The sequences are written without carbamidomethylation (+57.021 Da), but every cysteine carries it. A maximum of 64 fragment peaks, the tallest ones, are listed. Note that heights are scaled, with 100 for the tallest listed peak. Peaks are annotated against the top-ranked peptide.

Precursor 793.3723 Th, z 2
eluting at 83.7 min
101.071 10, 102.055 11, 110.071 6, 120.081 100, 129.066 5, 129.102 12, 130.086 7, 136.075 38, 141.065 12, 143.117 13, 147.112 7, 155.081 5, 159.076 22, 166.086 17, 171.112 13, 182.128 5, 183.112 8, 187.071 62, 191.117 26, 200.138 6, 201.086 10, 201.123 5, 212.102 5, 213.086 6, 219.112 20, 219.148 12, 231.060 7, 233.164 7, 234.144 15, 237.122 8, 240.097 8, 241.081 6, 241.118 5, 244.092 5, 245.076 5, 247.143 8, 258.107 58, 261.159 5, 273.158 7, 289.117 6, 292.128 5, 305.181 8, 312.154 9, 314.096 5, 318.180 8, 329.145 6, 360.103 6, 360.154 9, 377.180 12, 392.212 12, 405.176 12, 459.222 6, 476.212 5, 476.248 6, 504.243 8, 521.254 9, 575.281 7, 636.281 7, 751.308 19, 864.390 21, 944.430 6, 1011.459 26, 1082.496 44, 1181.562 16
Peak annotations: 147.112 (y1 +K), 234.144 (y2 +S), 305.181 (y3 +A), 392.212 (y4 +S), 521.254 (y5 +E), 636.281 (y6 +D), 751.308 (y7 +D), 864.390 (y8 +I), 1011.459 (y9 +F), 1082.496 (y10 +A), 1181.562 (y11 +V), 187.071 (b2 +GE), 258.107 (b3 +A), 405.176 (b4 +F), 504.243 (b5 +V), 575.281 (b6 +A), 129.102 (y1-H2O), 130.086 (y1-NH3), 240.097 (b3-H2O), 159.076 (a2), 377.180 (a4), 476.248 (a5), 143.117 (internal VA-CO), 171.112 (internal VA), 191.117 (internal AF-CO), 201.086 (internal EA), 219.112 (internal AF), 219.148 (internal FV-CO), 231.060 (internal DD), 233.164 (internal FI-CO), 245.076 (internal DE), 247.143 (internal FV), 261.159 (internal FI), 318.180 (internal AFV), 360.103 (internal DDE), 102.055 (imm. E), 120.081 (imm. F)
Proposed peptide: GEAFVAFIDDESASK
Confidence in the match: firm, 99%
Modified residues: none | Formula: C70H104N16O26 | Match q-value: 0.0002 | Source protein: BMA-HRPF-1 (Bma-hrpf-1, A0A0K0IW20) | Residues: 153-167

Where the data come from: Sample origin: Brugia malayi. Protease for the digest: trypsin. Mass spectrometer: Q Exactive. Fragmentation method: HCD.